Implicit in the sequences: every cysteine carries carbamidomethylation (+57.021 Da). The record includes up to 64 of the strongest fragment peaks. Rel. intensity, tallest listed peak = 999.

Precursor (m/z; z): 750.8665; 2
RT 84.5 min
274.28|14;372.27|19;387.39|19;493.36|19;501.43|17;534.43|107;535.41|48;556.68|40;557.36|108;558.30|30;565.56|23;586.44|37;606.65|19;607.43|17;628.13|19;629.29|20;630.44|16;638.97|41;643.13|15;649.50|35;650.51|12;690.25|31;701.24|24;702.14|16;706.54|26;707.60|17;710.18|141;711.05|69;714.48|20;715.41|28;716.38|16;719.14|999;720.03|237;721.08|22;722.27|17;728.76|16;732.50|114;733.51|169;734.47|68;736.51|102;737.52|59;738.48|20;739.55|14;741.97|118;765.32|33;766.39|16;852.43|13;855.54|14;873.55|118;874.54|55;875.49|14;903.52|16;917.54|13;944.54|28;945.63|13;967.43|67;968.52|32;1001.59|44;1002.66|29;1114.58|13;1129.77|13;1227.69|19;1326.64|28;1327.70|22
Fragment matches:
y2	274.28
y3	387.39
y4	534.43
y4 M+1	535.41
b5	557.36
b5 M+1	558.30
y10++	565.56
y11++	638.97
y5	649.50
y5 M+1	650.51
y6	736.51
y6 M+1	737.52
precursor-H2O++	741.97
b7	765.32
b7 M+1	766.39
b8	852.43
y7	873.55
y7 M+1	874.54
y8	944.54
y8 M+1	945.63
b9	967.43
b9 M+1	968.52
y9	1001.59
y9 M+1	1002.66
b10	1114.58
b12	1326.64
b12 M+1	1327.70
Proposed sequence: (pyro)-QIM(ox)QGAHSDFIVR
Assignment confidence: 0.99
Formula: C65H101N19O20S | Monoisotopic mass: 1499.7191 Da | Share of listed intensity explained: 34% | From protein: cGMP-dependent protein kinase 1 (PRKG1, Q13976) | Species: Homo sapiens | Neutral mass: 1499.718 Da

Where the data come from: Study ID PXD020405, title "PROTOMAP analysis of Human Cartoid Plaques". The biological material was derived from Homo sapiens. Experimental condition: material: carotid atherosclerotic plaque tissue; clinical group: carotid atherosclerosis; method: SDS-PAGE in-gel tryptic digest, label-free LC-MS/MS; fraction: gel band 7. Proteins were digested with trypsin. Fragmentation was carried out by CID. Fragment tolerance: 0.5 m/z.